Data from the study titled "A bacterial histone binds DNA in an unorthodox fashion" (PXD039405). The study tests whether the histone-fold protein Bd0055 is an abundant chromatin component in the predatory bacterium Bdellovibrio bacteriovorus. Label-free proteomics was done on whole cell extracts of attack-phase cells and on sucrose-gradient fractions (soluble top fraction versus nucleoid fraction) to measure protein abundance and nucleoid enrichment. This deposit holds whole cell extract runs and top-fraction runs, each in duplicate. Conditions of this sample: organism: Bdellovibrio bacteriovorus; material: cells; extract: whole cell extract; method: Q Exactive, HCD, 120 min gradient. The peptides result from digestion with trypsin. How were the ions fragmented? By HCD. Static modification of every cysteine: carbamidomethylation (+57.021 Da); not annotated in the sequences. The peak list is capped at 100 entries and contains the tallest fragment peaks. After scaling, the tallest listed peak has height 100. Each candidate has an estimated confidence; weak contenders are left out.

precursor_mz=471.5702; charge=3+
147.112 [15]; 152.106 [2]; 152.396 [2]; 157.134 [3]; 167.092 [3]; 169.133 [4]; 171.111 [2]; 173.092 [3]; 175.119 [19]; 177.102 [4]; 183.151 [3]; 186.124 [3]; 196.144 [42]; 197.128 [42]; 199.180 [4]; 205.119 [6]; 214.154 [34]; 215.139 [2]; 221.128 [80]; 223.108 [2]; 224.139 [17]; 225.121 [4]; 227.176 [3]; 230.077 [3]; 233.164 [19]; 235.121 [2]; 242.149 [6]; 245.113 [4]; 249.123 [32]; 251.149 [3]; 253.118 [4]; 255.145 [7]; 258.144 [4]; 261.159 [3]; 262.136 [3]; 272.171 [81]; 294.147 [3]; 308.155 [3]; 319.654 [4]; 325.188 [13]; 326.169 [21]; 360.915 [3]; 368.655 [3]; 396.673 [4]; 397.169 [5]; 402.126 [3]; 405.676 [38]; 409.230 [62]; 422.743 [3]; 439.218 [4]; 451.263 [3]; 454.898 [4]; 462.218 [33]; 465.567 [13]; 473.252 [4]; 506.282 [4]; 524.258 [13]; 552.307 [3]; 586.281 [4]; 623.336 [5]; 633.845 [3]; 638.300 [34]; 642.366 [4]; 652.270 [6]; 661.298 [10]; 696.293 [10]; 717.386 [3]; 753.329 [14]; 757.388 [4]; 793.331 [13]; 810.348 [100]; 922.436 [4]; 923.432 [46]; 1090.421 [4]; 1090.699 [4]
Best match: QITFLGDNDHPR
Est. probability: 0.98
Modified residues: none | Error: +3.1 ppm | Share of listed intensity explained: 79% | Order taken from the database: Q1-I2, T3-F4
Fragment annotation:
| m/z | ion |
|---|---|
| 810.348 | y7 |
| 272.171 | y2 |
| 221.128 | int(TF-CO) |
| 409.230 | y3 |
| 923.432 | y8 |
| 197.128 | int(IT-H2O) |
| 405.676 | y7 2+ |
| 638.300 | y5 |
| 214.154 | a2 |
| 462.218 | y8 2+ |
| 249.123 | int(TF) |
| 326.169 | b3-NH3 |
| 233.164 | int(FL-CO) |
| 175.119 | y1 |
| 224.139 | b2-H2O |
| 753.329 | y6 |
| 524.258 | y4 |
| 325.188 | b3-H2O |
| 465.567 | precursor-H2O 3+ |
| 255.145 | y2-NH3 |
| 242.149 | b2 |
| 205.119 | y3 2+ |
| 397.169 | y7-NH3 2+ |
| 757.388 | b7-H2O |
| 642.366 | b6-H2O |
| 225.121 | b2-NH3 |
| 396.673 | y7-H2O 2+ |
| 319.654 | y5 2+ |
| 586.281 | y10 2+ |
| 368.655 | y6-NH3 2+ |
| 230.077 | int(DN) |
| 261.159 | int(FL) |
| 402.126 | int(GDND) |
| 215.139 | int(IT) |
| 171.111 | int(LG) |
| 235.121 | int(HP) |